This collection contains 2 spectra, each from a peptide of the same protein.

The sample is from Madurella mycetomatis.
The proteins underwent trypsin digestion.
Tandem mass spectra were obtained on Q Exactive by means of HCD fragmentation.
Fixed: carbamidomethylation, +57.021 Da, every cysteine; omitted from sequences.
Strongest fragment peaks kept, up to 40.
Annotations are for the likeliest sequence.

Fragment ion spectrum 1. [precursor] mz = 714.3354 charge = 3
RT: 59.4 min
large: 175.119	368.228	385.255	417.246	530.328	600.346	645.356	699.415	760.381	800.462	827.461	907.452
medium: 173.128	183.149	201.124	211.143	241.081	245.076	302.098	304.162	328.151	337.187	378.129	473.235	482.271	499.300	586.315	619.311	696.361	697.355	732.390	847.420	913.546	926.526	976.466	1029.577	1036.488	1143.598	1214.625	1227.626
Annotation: 175.119 is y1 +R; 304.162 is y2 +E; 417.246 is y3 +I; 530.328 is y4 +I; 645.356 is y5 +D; 760.381 is y6 +D; 907.452 is y7 +F; 1036.488 is y8 +E; 619.311 is b5; 732.390 is b6 +L; 847.420 is b7 +D; 976.466 is b8 +E; 337.187 is b3-H2O; 328.151 is int PET; 378.129 is int FDD
Call: KPETYLDEEEFDDIIER, probability 0.99

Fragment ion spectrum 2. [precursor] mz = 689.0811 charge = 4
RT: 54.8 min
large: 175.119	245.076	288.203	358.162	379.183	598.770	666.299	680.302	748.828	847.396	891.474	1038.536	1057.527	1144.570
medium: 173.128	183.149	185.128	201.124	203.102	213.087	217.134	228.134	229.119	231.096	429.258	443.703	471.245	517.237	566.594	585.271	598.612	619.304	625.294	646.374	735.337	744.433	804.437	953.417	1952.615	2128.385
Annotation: 175.119 is y1 +R; 288.203 is y2 +L; 619.304 is y5 +TDD; 847.396 is y7 +PM; 1057.527 is y9 +PL; 1144.570 is y10 +S; 379.183 is b6^2; 443.703 is b7^2 +E; 517.237 is b8^2 +F; 598.770 is b9^2 +Y; 680.302 is b10^2 +Y; 748.828 is b11^2 +H; 598.612 is b14^3 +ISP; 173.128 is int IS-CO; 201.124 is int IS; 229.119 is int DL; 245.076 is int DE
Call: RREEADEFYYHISPLPMTDDLR, probability 0.99

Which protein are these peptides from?
Mannosyl-oligosaccharide glucosidase (MMYC01_205534, A0A175W320).

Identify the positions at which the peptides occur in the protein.
KPETYLDEEEFDDIIER (344-360), RREEADEFYYHISPLPMTDDLR (361-382).

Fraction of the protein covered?
39/1055 residues (4%).